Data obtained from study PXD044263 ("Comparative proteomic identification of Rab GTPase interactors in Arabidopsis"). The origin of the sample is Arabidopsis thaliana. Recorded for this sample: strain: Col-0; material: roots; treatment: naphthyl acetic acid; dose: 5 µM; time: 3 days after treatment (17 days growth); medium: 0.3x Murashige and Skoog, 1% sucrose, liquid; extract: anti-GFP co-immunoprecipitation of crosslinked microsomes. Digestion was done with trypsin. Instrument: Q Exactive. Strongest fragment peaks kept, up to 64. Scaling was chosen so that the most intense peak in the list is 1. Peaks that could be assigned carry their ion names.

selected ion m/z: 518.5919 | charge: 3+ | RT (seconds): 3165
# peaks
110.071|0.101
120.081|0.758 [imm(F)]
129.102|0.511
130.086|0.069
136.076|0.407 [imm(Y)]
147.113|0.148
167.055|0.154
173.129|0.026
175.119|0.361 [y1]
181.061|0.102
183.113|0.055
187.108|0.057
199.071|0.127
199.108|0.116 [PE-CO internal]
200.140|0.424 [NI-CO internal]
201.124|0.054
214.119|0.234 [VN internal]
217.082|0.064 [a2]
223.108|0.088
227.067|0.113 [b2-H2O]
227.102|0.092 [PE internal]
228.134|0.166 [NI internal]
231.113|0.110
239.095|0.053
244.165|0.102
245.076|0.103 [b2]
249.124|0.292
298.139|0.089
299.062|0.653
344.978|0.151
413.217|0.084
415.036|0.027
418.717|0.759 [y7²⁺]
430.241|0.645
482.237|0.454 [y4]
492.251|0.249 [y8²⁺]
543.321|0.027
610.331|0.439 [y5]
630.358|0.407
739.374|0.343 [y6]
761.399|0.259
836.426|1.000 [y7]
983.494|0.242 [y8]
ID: EDVNIFPEKGSYR [0.99]
PTMs: none
Chemical formula: C69H104N18O23
Monoisotopic mass: 1552.7522 Da
Error: +1.1 ppm
Backbone bonds with an ion: 7 of 12
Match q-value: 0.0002
Measured neutral mass: 1552.754 Da